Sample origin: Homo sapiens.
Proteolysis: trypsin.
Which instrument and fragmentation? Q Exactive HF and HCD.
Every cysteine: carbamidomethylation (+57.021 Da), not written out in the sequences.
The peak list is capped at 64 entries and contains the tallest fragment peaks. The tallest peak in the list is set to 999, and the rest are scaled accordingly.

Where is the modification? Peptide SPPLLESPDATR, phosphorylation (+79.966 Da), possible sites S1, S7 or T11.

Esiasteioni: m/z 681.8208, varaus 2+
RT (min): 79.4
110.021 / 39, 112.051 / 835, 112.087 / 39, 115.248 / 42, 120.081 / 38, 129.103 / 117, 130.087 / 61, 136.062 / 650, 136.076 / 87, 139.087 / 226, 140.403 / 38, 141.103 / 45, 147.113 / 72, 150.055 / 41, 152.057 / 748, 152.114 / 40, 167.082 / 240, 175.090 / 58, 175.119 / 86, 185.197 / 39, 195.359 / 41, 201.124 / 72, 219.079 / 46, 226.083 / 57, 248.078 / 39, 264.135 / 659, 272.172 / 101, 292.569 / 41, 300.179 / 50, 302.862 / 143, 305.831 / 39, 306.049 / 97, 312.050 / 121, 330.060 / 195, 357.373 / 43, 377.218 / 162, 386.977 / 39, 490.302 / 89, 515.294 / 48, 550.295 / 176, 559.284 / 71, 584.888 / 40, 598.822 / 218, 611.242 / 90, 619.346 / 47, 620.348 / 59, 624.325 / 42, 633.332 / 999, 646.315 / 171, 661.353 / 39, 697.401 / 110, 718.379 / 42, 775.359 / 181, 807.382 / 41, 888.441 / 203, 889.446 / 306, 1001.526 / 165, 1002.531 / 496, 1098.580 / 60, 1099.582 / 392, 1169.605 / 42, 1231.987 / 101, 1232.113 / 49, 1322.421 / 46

Localized to S1: S[Phospho]PPLLESPDATR. The fragment evidence, y6 at 646.315, y7 at 775.359 and y8 at 888.441, agrees with S1 but not with S7. The ions y6 at 646.315, y7 at 775.359 and y8 at 888.441 fit S1 and not T11.

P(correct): 0.99
Assignments: y1 at 175.119; y5 at 559.284; y6 at 646.315; y7 at 775.359; y8 at 888.441; y9 at 1001.526; y10 at 1098.580; b2-H3PO4 at 167.082; b3-H3PO4 at 264.135; b4-H3PO4 at 377.218; b5-H3PO4 at 490.302; b6-H3PO4 at 619.346; immonium R-NH3 at 112.087